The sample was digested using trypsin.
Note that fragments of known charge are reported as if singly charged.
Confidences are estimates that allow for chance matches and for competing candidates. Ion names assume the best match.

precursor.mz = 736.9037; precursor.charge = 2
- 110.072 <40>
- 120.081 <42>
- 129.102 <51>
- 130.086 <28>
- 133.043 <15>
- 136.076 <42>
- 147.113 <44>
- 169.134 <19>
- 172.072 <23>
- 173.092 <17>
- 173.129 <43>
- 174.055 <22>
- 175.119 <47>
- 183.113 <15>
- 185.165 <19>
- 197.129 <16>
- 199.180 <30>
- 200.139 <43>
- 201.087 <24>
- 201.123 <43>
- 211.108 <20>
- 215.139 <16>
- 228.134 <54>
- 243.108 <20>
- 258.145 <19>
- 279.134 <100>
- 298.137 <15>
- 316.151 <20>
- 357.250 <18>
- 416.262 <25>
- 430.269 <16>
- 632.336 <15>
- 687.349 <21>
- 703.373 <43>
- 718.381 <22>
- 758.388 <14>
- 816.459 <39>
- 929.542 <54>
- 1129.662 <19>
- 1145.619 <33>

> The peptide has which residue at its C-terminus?
R = arginine.

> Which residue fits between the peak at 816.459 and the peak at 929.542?
A difference of 113.083 is observed; it matches leucine or isoleucine (L/I), residue mass 113.084.

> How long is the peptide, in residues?
It has 15 residues.

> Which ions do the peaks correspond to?
172.072 b2, 175.119 y1, 243.108 b3, 316.151 internal TDV, 416.262 y4, 632.336 y6, 703.373 y7, 816.459 y8, 929.542 y9, 1129.662 y11

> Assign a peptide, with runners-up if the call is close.
1. NGATSILIATDVAAR (almost certain)

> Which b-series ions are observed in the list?
b2 and b3.